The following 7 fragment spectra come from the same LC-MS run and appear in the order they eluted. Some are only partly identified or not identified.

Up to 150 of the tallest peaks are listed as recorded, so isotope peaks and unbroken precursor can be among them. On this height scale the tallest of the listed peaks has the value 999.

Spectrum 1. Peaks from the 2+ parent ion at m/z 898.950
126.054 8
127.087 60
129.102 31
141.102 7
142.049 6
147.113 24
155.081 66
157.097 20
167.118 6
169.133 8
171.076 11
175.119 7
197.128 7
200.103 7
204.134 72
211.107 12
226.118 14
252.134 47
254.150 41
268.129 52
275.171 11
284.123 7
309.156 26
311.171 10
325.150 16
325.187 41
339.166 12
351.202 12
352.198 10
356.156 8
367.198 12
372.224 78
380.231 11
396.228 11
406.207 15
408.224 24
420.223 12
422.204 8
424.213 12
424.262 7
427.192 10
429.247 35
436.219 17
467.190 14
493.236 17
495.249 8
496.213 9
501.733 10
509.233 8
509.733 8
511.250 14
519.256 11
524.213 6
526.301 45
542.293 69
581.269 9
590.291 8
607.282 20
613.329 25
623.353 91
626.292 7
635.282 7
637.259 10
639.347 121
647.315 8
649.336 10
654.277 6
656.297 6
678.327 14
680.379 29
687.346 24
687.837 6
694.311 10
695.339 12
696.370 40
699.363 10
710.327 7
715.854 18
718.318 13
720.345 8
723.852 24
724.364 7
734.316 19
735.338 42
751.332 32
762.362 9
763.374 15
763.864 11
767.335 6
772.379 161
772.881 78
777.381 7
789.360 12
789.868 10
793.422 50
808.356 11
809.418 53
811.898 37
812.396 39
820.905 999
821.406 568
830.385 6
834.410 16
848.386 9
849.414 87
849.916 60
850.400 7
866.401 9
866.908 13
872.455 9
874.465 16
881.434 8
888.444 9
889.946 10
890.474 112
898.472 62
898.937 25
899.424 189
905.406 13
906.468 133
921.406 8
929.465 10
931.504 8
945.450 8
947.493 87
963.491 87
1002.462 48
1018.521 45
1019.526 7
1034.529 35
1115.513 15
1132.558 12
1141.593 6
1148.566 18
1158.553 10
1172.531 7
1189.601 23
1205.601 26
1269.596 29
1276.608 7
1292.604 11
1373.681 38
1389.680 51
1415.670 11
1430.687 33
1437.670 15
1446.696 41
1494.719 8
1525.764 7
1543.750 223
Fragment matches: 147.113 -> y1 | 204.134 -> y2 | 275.171 -> y3 | 372.224 -> y4 | 429.247 -> y5 | 542.293 -> y6 | 639.347 -> y7 | 696.370 -> y8 | 809.418 -> y9 | 906.468 -> y10 | 963.491 -> y11 | 1034.529 -> y12 | 1148.566 -> y13 | 1205.601 -> y14 | 1389.680 -> y16 | 695.339 -> y16(2+) | 1446.696 -> y17 | 723.852 -> y17(2+) | 1543.750 -> y18 | 772.379 -> y18(2+) | 820.905 -> y19(2+) | 849.414 -> y20(2+) | 157.097 -> b2 | 254.150 -> b3 | 351.202 -> b4 | 408.224 -> b5 | 649.336 -> b8 | 763.374 -> b9 | 834.410 -> b10 | 1158.553 -> b14 | 763.864 -> y18-NH3(2+) | 811.898 -> y19-H2O(2+) | 129.102 -> a2 | 380.231 -> a5 | 889.946 -> precursor-H2O(2+) | 127.087 -> internal GP-CO | 155.081 -> internal GP | 171.076 -> internal P[Oxidation]G | 211.107 -> internal PP[Oxidation] | 226.118 -> internal AGP | 252.134 -> internal GPP | 268.129 -> internal GPP[Oxidation] | 309.156 -> internal GPPG | 325.150 -> internal GPP[Oxidation]G | 339.166 -> internal PGPS | 356.156 -> internal PSGN | 427.192 -> internal PSGNA | 436.219 -> internal PPGPS | 772.881 -> y18(2+) M+1 | 812.396 -> y19-H2O(2+) M+1 | 821.406 -> y19(2+) M+1 | 849.916 -> y20(2+) M+1
Top candidate: VGPPGPSGNAGPP[Oxidation]GPP[Oxidation]GPAGK
Estimated confidence: 0.65
Lower-ranked matches: VGPPGPSGNAGP[Oxidation]PGPP[Oxidation]GPAGK 0.05
Same sequence; the site is what is uncertain.

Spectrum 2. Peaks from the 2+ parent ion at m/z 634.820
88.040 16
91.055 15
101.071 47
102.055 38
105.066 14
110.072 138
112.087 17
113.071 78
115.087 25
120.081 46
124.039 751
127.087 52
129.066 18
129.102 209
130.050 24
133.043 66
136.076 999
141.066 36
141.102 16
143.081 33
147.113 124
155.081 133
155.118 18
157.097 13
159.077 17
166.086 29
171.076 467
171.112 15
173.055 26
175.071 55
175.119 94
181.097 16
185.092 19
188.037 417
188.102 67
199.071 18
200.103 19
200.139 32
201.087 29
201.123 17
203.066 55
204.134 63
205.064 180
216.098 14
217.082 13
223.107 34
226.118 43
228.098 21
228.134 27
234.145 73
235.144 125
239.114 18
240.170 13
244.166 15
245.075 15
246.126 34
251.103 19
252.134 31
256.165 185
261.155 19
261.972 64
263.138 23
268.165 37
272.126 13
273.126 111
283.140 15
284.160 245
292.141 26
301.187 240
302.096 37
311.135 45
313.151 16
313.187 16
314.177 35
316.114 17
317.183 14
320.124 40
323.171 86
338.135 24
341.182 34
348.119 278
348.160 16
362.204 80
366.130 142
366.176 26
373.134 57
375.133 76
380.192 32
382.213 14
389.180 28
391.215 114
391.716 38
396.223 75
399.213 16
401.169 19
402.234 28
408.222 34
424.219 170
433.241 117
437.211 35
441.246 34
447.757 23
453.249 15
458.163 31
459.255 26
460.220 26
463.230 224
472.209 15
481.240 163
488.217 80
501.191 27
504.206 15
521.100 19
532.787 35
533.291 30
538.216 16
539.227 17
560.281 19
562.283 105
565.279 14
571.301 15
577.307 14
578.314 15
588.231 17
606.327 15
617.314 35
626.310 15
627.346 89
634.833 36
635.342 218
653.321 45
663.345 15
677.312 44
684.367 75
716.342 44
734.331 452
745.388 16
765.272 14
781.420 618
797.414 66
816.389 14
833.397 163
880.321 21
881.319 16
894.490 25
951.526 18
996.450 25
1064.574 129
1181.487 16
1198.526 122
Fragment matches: 147.113 -> y1 | 204.134 -> y2 | 301.187 -> y3 | 402.234 -> y4 | 459.255 -> y5 | 627.346 -> y7 | 314.177 -> y7(2+) | 684.367 -> y8 | 781.420 -> y9 | 391.215 -> y9(2+) | 447.757 -> y10(2+) | 951.526 -> y11 | 1064.574 -> y12 | 532.787 -> y12(2+) | 205.064 -> b2 | 375.133 -> b4 | 488.217 -> b5 | 129.102 -> y1-H2O | 284.160 -> y3-NH3 | 441.246 -> y5-H2O | 382.213 -> y9-H2O(2+) | 141.066 -> b2-CH4SO | 311.135 -> b4-CH4SO | 424.219 -> b5-CH4SO | 460.220 -> a5 | 626.310 -> precursor-NH3(2+) | 226.118 -> internal GPA | 252.134 -> internal PGP | 268.165 -> internal GLP | 283.140 -> internal GPAG | 313.151 -> internal GTPG | 323.171 -> internal PGPA | 380.192 -> internal PGPAG | 481.240 -> internal PGPAGT | 391.716 -> y9(2+) M+1 | 533.291 -> y12(2+) M+1
Top candidate: GM[Oxidation]P[Oxidation]GLPGPAGTPGK
Estimated confidence: 0.75

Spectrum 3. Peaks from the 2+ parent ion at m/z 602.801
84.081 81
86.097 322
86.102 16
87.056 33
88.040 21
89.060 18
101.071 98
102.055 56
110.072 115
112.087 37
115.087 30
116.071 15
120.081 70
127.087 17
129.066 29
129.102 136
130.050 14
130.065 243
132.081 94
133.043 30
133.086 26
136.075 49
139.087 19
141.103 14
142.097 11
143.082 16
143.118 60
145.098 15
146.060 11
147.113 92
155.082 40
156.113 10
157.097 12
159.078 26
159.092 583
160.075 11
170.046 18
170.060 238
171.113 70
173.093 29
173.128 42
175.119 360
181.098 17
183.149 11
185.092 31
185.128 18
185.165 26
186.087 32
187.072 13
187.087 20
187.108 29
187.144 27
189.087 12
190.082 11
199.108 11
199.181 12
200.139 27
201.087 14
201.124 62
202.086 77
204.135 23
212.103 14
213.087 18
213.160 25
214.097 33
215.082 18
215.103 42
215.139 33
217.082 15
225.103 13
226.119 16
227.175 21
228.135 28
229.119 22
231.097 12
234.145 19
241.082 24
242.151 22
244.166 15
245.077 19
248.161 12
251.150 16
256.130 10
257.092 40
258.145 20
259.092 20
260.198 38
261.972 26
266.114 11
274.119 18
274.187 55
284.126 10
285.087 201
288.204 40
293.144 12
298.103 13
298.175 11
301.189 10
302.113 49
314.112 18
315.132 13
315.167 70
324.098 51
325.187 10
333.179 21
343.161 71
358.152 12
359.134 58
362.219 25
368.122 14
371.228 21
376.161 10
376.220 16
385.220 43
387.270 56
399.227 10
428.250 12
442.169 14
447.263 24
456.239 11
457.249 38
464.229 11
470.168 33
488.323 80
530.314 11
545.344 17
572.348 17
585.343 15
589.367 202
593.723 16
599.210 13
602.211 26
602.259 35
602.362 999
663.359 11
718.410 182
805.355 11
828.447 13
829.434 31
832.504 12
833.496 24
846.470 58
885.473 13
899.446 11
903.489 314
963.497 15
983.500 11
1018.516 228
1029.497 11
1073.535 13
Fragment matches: 175.119 -> y1 | 274.187 -> y2 | 387.270 -> y3 | 488.323 -> y4 | 589.367 -> y5 | 718.410 -> y6 | 846.470 -> y7 | 903.489 -> y8 | 1018.516 -> y9 | 302.113 -> b2 | 359.134 -> b3 | 572.348 -> y5-NH3 | 828.447 -> y7-H2O | 829.434 -> y7-NH3 | 885.473 -> y8-H2O | 285.087 -> b2-NH3 | 470.168 -> b4-NH3 | 599.210 -> b5-NH3 | 274.119 -> a2 | 185.165 -> internal LV-CO | 186.087 -> internal GQ | 187.144 -> internal TL-CO | 213.087 -> internal ET-H2O | 213.160 -> internal LV | 215.139 -> internal TL | 231.097 -> internal ET | 315.132 -> internal GQE | 86.097 -> Imm-L/I | 101.071 -> Imm-Q | 102.055 -> Imm-E | 112.087 -> Imm-R-NH3 | 159.092 -> Imm-W
Top candidate: WN[Deamidated]GQETTLVR
Estimated confidence: 0.99
Intensity explained: 42%
From protein: Fatty acid binding protein 3 (FABP3, A0A8C0P6B4)

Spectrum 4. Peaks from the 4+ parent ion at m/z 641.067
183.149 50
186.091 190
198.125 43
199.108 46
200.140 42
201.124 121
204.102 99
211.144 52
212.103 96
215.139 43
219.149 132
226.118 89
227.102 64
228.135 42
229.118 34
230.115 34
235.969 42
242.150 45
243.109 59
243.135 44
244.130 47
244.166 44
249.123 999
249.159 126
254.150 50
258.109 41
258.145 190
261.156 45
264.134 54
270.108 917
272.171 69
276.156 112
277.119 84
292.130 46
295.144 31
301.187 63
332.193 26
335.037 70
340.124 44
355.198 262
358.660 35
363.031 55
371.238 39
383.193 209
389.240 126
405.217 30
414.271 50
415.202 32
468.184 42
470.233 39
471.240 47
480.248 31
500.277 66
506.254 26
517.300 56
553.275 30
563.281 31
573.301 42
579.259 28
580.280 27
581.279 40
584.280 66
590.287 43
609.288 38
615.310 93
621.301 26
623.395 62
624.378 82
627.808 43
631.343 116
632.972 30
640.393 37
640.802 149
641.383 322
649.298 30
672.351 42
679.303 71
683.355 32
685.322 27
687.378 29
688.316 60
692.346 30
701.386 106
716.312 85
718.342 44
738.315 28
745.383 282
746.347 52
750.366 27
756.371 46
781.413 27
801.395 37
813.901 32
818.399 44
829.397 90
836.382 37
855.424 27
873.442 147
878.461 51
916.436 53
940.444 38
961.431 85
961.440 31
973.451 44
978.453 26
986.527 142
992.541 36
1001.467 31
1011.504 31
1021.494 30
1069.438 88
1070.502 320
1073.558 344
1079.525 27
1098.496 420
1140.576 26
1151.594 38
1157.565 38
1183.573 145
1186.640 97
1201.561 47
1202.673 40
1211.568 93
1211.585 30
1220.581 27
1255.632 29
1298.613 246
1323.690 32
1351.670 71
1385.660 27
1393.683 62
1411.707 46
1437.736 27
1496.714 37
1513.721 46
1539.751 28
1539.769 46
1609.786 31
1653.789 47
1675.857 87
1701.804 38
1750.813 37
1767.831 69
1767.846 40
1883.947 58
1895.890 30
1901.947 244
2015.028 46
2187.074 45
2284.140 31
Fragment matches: 276.156 -> y2 | 389.240 -> y3 | 517.300 -> y4 | 631.343 -> y5 | 745.383 -> y6 | 873.442 -> y7 | 986.527 -> y8 | 1073.558 -> y9 | 1186.640 -> y10 | 1323.690 -> y11 | 1437.736 -> y12 | 1675.857 -> y14 | 1901.947 -> y16 | 2015.028 -> y17 | 672.351 -> y17(3+) | 2187.074 -> y19 | 2284.140 -> y20 | 277.119 -> b2 | 563.281 -> b15(3+) | 258.145 -> y2-H2O | 500.277 -> y4-NH3 | 855.424 -> y7-H2O | 1883.947 -> y16-H2O | 679.303 -> b12-NH3(2+) | 249.123 -> a2 | 270.108 -> internal PGD | 383.193 -> internal PGDL | 470.233 -> internal LQNN | 480.248 -> internal PGDLP | 609.288 -> internal PGDLPE | 716.312 -> internal PEHTNH
Top candidate: EFPGDLPEHTNHLSLQNNQLEK with an M+1 precursor
Estimated confidence: 0.99
Intensity explained: 40%
From protein: Podocan (PODN, A0A8C0MCL0)

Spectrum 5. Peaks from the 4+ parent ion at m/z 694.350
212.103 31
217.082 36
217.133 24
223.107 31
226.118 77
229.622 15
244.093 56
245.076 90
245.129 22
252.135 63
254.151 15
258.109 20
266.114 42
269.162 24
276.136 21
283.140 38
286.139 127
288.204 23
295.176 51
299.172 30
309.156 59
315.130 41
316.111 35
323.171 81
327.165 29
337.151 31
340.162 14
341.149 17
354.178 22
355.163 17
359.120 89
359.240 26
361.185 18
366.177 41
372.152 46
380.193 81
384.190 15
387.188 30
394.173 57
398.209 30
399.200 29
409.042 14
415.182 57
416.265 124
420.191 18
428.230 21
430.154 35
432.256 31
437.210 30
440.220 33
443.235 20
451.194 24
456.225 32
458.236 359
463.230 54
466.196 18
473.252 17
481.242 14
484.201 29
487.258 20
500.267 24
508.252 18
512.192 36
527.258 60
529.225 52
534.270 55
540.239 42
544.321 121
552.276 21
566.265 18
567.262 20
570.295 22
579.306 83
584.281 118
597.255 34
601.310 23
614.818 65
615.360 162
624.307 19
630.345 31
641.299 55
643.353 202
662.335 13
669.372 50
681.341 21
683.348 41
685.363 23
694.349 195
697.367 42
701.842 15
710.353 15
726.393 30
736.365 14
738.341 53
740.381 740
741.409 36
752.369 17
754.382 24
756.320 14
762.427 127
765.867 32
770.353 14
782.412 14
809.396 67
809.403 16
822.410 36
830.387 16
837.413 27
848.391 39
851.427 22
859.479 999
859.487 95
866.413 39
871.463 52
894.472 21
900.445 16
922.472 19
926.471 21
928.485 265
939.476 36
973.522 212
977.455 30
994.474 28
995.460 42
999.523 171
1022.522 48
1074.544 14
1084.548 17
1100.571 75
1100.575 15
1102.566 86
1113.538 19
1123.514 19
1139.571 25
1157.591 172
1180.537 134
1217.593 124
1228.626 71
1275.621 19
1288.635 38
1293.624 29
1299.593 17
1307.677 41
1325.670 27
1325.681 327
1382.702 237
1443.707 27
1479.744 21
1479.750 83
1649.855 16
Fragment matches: 361.185 -> y3 | 458.236 -> y4 | 229.622 -> y4(2+) | 643.353 -> y6 | 871.463 -> y8 | 928.485 -> y9 | 999.523 -> y10 | 500.267 -> y10(2+) | 1100.571 -> y11 | 1157.591 -> y12 | 1228.626 -> y13 | 614.818 -> y13(2+) | 1325.681 -> y14 | 1382.702 -> y15 | 1479.750 -> y16 | 740.381 -> y16(2+) | 1649.855 -> y18 | 315.130 -> b3 | 372.152 -> b4 | 540.239 -> b6 | 848.391 -> b10 | 995.460 -> b11 | 1123.514 -> b12 | 1180.537 -> b13 | 1293.624 -> b14 | 1139.571 -> y12-H2O | 570.295 -> y12-H2O(2+) | 1307.677 -> y14-H2O | 683.348 -> y15-NH3(2+) | 451.194 -> b5-H2O | 830.387 -> b10-H2O | 977.455 -> b11-H2O | 1275.621 -> b14-H2O | 226.118 -> internal GPA | 252.135 -> internal GPP | 258.109 -> internal EQ | 276.136 -> internal FQ | 283.140 -> internal QGP | 286.139 -> internal GEV | 299.172 -> internal QGL | 309.156 -> internal GPPG | 323.171 -> internal PAGP | 327.165 -> internal PAGT | 354.178 -> internal QGPA | 380.193 -> internal PGPAG | 399.200 -> internal PPGF | 481.242 -> internal PGPAGT | 527.258 -> internal PPGFQ | 584.281 -> internal PPGFQG
Top candidate: GEQGPAGPPGFQGLPGPAGTAGEVGKPGER with an M+2 precursor
Estimated confidence: 0.99
Intensity explained: 47%
From protein: Collagen alpha-2(I) chain (COL1A2, O46392)

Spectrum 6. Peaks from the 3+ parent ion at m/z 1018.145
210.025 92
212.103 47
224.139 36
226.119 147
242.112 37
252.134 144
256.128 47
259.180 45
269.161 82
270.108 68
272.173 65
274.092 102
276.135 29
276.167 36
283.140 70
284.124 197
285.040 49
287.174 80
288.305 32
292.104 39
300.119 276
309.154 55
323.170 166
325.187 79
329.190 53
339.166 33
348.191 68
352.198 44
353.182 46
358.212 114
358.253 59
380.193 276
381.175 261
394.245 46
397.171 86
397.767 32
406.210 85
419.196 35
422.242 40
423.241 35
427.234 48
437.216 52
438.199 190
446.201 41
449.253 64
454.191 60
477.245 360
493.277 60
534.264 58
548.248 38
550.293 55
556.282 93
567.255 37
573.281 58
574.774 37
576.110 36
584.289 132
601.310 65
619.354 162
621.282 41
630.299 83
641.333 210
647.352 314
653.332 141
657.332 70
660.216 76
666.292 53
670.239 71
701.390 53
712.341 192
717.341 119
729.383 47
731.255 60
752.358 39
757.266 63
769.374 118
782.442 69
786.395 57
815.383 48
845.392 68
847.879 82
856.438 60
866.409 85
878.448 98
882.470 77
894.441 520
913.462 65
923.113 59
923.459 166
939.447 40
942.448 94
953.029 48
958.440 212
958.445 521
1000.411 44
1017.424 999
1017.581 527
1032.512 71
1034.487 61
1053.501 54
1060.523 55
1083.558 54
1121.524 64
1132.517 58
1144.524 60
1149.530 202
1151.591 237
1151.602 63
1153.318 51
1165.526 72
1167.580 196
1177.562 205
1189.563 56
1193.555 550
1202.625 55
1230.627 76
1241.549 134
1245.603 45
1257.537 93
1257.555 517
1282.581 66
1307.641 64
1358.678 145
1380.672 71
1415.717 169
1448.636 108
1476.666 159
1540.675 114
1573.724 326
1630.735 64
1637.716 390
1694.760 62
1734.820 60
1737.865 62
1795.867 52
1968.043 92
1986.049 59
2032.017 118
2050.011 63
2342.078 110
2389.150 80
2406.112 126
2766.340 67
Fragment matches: 272.173 -> y2 | 329.190 -> y3 | 573.281 -> y5 | 630.299 -> y6 | 717.341 -> y7 | 845.392 -> y9 | 958.440 -> y10 | 1144.524 -> y12 | 1257.555 -> y13 | 1540.675 -> y16 | 1637.716 -> y17 | 1694.760 -> y18 | 847.879 -> y18(2+) | 2406.112 -> y25 | 325.187 -> b4 | 422.242 -> b5 | 647.352 -> b8 | 1083.558 -> b13 | 1230.627 -> b14 | 1358.678 -> b15 | 1415.717 -> b16 | 1795.867 -> b20 | 894.441 -> y10-CH4SO | 1193.555 -> y13-CH4SO | 1476.666 -> y16-CH4SO | 1573.724 -> y17-CH4SO | 2342.078 -> y25-CH4SO | 394.245 -> a5 | 619.354 -> a8 | 226.119 -> internal PGA | 242.112 -> internal P[Oxidation]GA | 252.134 -> internal PGP | 283.140 -> internal GPQ | 284.124 -> internal PGE | 300.119 -> internal GEP[Oxidation] | 309.154 -> internal GPPG | 323.170 -> internal PPGA | 380.193 -> internal PGPQ | 381.175 -> internal PPGE | 397.171 -> internal PGEP[Oxidation] | 406.210 -> internal PGPPG | 437.216 -> internal PGPQG | 454.191 -> internal PGEP[Oxidation]G | 477.245 -> internal PGPPGA
Top candidate: GLPGPPGAPGPQGFQGPPGEP[Oxidation]GEP[Oxidation]GASGPM[Oxidation]GPR
Estimated confidence: 0.35

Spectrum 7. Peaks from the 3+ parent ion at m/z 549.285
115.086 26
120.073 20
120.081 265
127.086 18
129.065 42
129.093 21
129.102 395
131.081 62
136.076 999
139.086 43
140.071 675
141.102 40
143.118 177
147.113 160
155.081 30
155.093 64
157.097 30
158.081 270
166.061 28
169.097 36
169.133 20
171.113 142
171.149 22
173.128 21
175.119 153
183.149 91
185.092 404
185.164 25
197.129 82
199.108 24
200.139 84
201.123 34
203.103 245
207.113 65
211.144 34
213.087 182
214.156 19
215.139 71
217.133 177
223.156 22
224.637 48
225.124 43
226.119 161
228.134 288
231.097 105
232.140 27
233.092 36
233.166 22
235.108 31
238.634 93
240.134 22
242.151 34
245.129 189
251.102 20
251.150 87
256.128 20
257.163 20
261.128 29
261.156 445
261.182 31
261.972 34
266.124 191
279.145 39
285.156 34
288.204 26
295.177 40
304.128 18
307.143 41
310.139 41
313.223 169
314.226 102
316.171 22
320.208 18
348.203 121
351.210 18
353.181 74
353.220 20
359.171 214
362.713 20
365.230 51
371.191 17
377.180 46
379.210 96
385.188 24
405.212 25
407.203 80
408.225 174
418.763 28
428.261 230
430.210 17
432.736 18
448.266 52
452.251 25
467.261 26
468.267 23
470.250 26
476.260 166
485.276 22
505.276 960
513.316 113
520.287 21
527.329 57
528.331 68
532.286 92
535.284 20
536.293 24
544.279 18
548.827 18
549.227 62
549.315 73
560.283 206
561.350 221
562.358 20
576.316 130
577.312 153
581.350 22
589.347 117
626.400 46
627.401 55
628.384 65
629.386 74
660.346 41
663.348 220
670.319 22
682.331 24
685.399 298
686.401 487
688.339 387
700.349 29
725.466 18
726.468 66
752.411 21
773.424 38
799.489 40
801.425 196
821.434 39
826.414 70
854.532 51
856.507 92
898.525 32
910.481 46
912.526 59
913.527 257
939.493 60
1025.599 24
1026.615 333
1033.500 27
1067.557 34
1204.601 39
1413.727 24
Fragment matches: 147.113 -> y1 | 261.156 -> y2 | 131.081 -> y2(2+) | 408.225 -> y3 | 505.276 -> y4 | 576.316 -> y5 | 663.348 -> y6 | 826.414 -> y7 | 939.493 -> y8 | 470.250 -> y8(2+) | 1067.557 -> y9 | 1204.601 -> y10 | 231.097 -> b2 | 129.102 -> y1-H2O | 213.087 -> b2-H2O | 310.139 -> b3-H2O | 560.283 -> b5-H2O | 688.339 -> b6-H2O | 801.425 -> b7-H2O | 203.103 -> a2 | 256.128 -> internal SAP | 348.203 -> internal PLH | 359.171 -> internal PFN | 379.210 -> internal LHQ | 405.212 -> internal QLY | 430.210 -> internal APFN | 476.260 -> internal PLHQ | 589.347 -> internal PLHQL | 752.411 -> internal PLHQLY | 120.081 -> Imm-F | 136.076 -> Imm-Y
Top candidate: ETPLHQLYSAPFNK with an M+1 precursor
Estimated confidence: 0.99
Intensity explained: 41%

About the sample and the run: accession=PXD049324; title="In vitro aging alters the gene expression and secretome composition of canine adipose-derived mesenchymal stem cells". Sample source (organism): Canis lupus familiaris. Recorded for this sample: strain: adipose-derived mesenchymal stem cells; material: secretome (conditioned culture medium); health: healthy donor; medium: serum-free DMEM low glucose, 48 h; extract: TCA/deoxycholate protein precipitation, trypsin digest. Cleavage enzyme: trypsin. Spectrometer: Q Exactive Plus.